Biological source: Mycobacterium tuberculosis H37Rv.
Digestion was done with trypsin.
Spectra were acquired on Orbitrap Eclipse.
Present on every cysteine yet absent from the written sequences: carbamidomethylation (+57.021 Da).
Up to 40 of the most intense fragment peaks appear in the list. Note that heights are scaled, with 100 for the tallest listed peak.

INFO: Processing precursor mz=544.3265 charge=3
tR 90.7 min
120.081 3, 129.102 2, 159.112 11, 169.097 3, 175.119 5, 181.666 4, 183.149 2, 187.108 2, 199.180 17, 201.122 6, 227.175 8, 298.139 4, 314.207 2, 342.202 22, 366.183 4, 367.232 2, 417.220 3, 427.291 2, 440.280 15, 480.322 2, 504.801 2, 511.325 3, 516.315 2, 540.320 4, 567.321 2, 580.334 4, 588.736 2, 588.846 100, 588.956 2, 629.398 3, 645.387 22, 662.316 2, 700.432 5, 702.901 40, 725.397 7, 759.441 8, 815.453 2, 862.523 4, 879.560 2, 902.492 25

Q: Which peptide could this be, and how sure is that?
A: ILDIPAEPILRPGAR
Certainty: very strong, 99%
Other contenders: none close

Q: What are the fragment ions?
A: [(169.097, "internal PA"), (175.119, "y1"), (199.180, "a2"), (227.175, "b2"), (298.139, "internal PAE"), (314.207, "a3"), (342.202, "b3"), (440.280, "y8(2+)"), (504.801, "y9(2+)"), (540.320, "y10(2+)"), (580.334, "y11-NH3(2+)"), (588.846, "y11(2+)"), (645.387, "y12(2+)"), (702.901, "y13(2+)"), (759.441, "y14(2+)"), (862.523, "y8-NH3"), (879.560, "y8")]
Apparently also in the isolation window: SVSDALDILR (2+, m/z 544.80): b2 187.108, y4 516.315, y5 629.398, y6 700.432, y8 902.492